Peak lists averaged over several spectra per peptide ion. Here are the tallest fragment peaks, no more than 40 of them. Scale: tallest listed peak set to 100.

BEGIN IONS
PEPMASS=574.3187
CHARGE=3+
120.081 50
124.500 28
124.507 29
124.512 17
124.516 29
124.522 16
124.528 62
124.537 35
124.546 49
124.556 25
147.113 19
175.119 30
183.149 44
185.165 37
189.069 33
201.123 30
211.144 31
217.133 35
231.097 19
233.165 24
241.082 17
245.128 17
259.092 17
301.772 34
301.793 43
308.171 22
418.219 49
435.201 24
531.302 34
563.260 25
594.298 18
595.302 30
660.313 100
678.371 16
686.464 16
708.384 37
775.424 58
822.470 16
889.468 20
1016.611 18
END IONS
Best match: LVGLHVTLLDPQMER
How sure: 90%
Not ruled out: none close
Chemical formula: C76H129N21O22S
Bond coverage: 4 of 14
From protein: DNA polymerase IV (dinB, Q47155)
Residues: 331-345
Assignments: 175.119 -> y1, 435.201 -> y3, 563.260 -> y4, 660.313 -> y5, 185.165 -> a2

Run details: The sample originates from Escherichia coli. The data were collected using HCD fragmentation.